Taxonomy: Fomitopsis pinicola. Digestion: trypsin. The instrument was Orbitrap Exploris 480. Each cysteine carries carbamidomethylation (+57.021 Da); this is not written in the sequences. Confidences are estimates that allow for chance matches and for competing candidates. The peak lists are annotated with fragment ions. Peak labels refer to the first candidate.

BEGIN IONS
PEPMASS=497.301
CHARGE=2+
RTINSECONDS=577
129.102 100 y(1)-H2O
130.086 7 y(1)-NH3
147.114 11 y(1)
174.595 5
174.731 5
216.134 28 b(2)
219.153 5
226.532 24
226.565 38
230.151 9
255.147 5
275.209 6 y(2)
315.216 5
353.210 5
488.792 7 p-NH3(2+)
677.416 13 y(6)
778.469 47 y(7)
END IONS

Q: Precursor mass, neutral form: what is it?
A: With 1.00728 as the proton mass, (m/z − 1.00728) × 2 = 992.587 Da.

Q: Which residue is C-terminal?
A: Lysine, i.e. K.

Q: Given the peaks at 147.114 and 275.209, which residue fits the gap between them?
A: The gap comes to 128.095. The residue that fits is lysine (K), residue mass 128.095.

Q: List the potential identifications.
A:
- SKTTTVTKK, probability 99%